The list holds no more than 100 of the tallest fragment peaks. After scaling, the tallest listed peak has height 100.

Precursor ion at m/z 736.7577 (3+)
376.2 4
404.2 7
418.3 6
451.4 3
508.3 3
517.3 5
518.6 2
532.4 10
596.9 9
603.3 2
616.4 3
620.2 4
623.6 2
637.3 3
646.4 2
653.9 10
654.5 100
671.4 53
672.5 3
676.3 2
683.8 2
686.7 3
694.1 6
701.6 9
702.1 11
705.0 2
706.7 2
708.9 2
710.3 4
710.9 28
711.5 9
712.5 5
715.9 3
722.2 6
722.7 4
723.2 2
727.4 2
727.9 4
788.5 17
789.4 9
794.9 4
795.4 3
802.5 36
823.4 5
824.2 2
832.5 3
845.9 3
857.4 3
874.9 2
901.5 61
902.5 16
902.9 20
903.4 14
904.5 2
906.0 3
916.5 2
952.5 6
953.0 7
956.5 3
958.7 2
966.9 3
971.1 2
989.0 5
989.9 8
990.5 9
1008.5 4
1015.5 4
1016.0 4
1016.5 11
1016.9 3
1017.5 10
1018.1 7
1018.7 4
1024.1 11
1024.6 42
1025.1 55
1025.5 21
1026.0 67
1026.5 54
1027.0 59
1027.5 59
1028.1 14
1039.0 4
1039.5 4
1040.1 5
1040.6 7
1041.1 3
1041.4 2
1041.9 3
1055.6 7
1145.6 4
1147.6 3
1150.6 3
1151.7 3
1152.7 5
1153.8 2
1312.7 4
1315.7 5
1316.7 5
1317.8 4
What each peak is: b1 (404.2) | b5 2+ (532.4) | b6 2+ (596.9) | b7 2+ (654.5) | b8-H2O 2+ (702.1) | b8 2+ (710.9) | y7 (788.5) | y8 (901.5) | y8 iso1 (902.5) | y14 2+ (902.9) | y9 (1016.5) | y10 (1145.6)
Candidates:
#1 [+304.2071]-VGGLK[+304.2071]EDLPAGWTTR	secure, 99%
Chemical formula: C87[13C]14H164N22[15N]4O28
Share of listed intensity explained: 27%
Backbone bonds with an ion: 5 of 14
From protein: NADH-quinone oxidoreductase subunit D (nuoD, A0A291QD97)
Species: Streptomyces formicae
Observed mass: 2207.251 Da

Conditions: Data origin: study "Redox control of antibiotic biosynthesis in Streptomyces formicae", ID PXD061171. Sampled organism(s): Streptomyces formicae. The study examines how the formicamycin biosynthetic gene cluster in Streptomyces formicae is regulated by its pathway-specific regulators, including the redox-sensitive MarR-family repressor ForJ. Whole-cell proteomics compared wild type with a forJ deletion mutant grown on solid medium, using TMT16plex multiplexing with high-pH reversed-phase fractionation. The sample: material: whole-cell biomass; medium: SFM agar; time: 5 days growth. Digestion was done with trypsin. The fragmentation method was CID, and the measurements were made on Orbitrap Eclipse. Expect fragment mass errors of up to 0.5 m/z.